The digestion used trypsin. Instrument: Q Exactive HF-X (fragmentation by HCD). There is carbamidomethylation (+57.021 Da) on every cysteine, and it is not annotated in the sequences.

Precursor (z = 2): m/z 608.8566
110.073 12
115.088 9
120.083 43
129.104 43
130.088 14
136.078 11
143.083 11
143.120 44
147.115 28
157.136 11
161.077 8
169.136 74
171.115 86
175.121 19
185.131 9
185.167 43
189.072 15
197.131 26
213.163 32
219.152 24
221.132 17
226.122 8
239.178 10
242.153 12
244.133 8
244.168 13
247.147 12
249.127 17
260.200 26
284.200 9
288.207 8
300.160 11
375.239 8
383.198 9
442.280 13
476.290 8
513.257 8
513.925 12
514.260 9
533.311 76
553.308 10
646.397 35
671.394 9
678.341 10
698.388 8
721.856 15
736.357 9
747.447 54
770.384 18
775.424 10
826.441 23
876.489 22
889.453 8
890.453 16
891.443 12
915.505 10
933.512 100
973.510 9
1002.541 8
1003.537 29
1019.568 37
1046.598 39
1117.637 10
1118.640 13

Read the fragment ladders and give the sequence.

The 2+ precursor at m/z 608.8566 corresponds to a neutral mass of 1215.699 Da.

y-ion ladder, read starting at the C-terminus, from H2O plus a proton (19.018):
y1 175.121: +156.103 = R
y3 375.239: +200.118 = a gap that could be L/I + S, or T + V
y4 476.290: +101.051 = T
y5 533.311: +57.021 = G
y6 646.397: +113.086 = L/I
y7 747.447: +101.050 = T
y8 876.489: +129.042 = E
y9 933.512: +57.023 = G
y10 1046.598: +113.086 = L/I
y11 1117.637: +71.039 = A
The gap from the last y ion to the whole peptide (MH+) is 99.07, which corresponds to V

b ladder, starting at 1.007 for a proton, read from the N-terminus:
b2 171.115: +170.108 = a gap that could be A + V, or G + L/I
b3 284.200: +113.085 = L/I

Combined: VALGETLGT<200.118>R. These steps give only the mass of each gap. Any L could be I.

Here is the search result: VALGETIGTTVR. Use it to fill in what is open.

200.118: TV, 200.116 by calculation
Peptide mass: 1215.682 Da (calculated).

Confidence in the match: high
Matched peaks: y(1) at 175.121; y(3) at 375.239; y(4) at 476.290; y(5) at 533.311; y(6) at 646.397; y(7) at 747.447; y(8) at 876.489; y(9) at 933.512; y(10) at 1046.598; y(11) at 1117.637; b(2) at 171.115; b(3) at 284.200; y(9)-H2O at 915.505; b(6)-H2O at 553.308; a(2) at 143.120; int. ALG at 242.153; int. LGE at 300.160; y(11) 13C at 1118.640